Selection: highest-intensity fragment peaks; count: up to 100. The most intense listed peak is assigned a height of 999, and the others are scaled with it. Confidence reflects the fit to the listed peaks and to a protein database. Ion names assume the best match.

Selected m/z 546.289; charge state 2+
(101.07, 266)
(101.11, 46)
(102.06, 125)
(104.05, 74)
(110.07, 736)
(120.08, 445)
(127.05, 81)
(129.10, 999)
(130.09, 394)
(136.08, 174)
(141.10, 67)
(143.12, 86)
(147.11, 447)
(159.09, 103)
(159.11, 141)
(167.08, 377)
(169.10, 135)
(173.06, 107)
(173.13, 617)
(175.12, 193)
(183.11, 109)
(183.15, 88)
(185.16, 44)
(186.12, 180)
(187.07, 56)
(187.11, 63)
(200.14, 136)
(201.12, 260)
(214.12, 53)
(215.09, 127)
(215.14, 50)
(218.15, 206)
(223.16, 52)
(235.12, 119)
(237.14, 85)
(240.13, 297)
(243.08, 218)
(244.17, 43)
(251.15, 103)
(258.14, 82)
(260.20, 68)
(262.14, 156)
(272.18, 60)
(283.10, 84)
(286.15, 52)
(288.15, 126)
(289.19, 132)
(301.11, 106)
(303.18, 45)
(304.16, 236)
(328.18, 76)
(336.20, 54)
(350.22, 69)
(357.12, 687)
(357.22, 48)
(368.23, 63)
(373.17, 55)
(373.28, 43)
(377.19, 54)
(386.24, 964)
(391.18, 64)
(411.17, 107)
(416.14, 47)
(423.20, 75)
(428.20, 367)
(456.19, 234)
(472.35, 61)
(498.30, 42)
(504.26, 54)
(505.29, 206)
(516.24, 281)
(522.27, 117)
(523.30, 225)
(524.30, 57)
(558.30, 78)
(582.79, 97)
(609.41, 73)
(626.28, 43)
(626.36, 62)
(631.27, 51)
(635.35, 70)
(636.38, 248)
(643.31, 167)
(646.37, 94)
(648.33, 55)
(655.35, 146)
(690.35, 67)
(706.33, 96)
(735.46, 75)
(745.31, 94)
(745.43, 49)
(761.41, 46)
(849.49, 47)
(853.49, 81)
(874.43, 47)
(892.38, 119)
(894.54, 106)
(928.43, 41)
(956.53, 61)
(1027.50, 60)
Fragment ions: y1 at 147.11; y2 at 218.15; y3 at 289.19; y4 at 386.24; y5 at 523.30; y6 at 636.38; y7 at 735.46; y7²⁺ at 368.23; b2 at 243.08; b3 at 357.12; b4 at 456.19; b6 at 706.33; b8 at 874.43; y1-H2O at 129.10; y1-NH3 at 130.09; y2-H2O at 200.14; y2-NH3 at 201.12; b9-NH3 at 928.43; a2 at 215.09; a4 at 428.20; PAA internal at 240.13; VLH internal at 350.22; HPAA internal at 377.19; immonium Q at 101.07; immonium K at 101.11; immonium M at 104.05; immonium H at 110.07
First choice: [Gln->pyro-Glu]-QMNVLHPAAK
Assignment confidence: 99%
Molecular formula: C48H78N14O13S
Monoisotopic mass: 1090.5593 Da
Bonds covered: 8 of 9
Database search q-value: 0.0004
Protein match: T-complex protein 1 subunit delta (CCT4, Q9VK69)
Location: 73-82
Organism: Drosophila melanogaster
Residues the ladder does not order: Q1-M2

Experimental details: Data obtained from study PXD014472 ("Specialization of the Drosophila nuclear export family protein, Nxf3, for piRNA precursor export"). The sample was prepared from Drosophila melanogaster. Recorded for this sample: strain: w1118; material: ovary; genotype: wild type (control); time: 3-5 days old; treatment: Nxf3 immunoprecipitation; extract: anti-Nxf3 immunoprecipitate, on-bead trypsin digest. Proteolytic enzyme: trypsin. Precursors were fragmented using HCD; instrument: Q Exactive HF.